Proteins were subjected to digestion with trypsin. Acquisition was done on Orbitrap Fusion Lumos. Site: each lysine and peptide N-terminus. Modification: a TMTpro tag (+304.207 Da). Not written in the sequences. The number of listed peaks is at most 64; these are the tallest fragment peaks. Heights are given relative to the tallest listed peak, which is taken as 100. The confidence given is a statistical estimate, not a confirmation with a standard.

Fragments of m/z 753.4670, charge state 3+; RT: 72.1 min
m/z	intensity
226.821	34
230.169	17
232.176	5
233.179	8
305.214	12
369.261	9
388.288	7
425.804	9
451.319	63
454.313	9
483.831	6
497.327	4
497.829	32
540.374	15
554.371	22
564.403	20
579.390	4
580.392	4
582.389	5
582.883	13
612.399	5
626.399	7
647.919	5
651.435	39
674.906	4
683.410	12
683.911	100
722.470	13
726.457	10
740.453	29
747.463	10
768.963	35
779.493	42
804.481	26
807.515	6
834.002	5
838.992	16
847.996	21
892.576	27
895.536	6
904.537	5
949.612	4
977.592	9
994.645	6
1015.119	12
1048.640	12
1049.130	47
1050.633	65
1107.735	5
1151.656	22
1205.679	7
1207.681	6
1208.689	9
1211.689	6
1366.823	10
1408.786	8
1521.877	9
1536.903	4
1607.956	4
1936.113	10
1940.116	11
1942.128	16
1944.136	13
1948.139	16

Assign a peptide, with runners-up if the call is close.
KLGSIGSDLGASIK (confidence 0.99)

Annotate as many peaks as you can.
tag ion (305.214), b1²⁺ (369.261), b2²⁺ (425.804), y1 (451.319), b3²⁺ (454.313), b4²⁺ (497.829), b5²⁺ (554.371), y2 (564.403), b6²⁺ (582.883), b7²⁺ (626.399), y3 (651.435), b8-H2O²⁺ (674.906), b8²⁺ (683.911), y4 (722.470), b9²⁺ (740.453), precursor-H2O³⁺ (747.463), b10²⁺ (768.963), y5 (779.493), b11²⁺ (804.481), b12-H2O²⁺ (838.992), b12²⁺ (847.996), y6 (892.576), b13-H2O²⁺ (895.536), b13²⁺ (904.537), b4 (994.645), b5 (1107.735), y9 (1151.656), b8 (1366.823), y12 (1408.786), y13 (1521.877), b11 (1607.956)